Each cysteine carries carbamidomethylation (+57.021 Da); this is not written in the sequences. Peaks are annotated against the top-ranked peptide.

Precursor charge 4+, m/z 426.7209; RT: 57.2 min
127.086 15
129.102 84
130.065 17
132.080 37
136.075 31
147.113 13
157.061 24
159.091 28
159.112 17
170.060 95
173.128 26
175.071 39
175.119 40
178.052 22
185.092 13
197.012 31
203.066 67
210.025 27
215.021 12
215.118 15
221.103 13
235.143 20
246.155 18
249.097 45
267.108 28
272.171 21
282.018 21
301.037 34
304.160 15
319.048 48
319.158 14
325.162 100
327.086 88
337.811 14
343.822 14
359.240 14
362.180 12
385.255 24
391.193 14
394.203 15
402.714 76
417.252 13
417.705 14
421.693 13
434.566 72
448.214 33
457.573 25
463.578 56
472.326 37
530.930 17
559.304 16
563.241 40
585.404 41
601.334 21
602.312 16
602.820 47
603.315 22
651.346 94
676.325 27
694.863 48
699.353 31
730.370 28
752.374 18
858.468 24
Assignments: y1 +R at 175.12; y2 +P at 272.17; y3 +L at 385.26; y5 +SE at 601.33; y6 +E at 730.37; y7 +K at 858.47; y9(2+) +MK at 559.30; y10(2+) +S at 602.82; y11(2+) +P at 651.35; y11(3+) at 434.57; y12(2+) +S at 694.86; y12(3+) at 463.58; y13(2+) +D at 752.37; y14(3+) +S at 530.93; a2 at 173.13
Suggested sequence: LSDSPSMKKESELPR
Confidence: 99%
Alternative assignments: nothing close
PTMs: none; Formula: C71H122N20O26S; Theoretical neutral mass: 1702.8560 Da; Bonds covered: 12 of 14; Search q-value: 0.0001; From protein: Polymerase delta-interacting protein 3 (POLDIP3, Q9BY77); Protein positions: 365-379; Order not shown by the fragments: M7-K8, S11-E12

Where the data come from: The study covers Homo sapiens and Mus musculus. Enzyme: trypsin. Spectrometer: Q Exactive.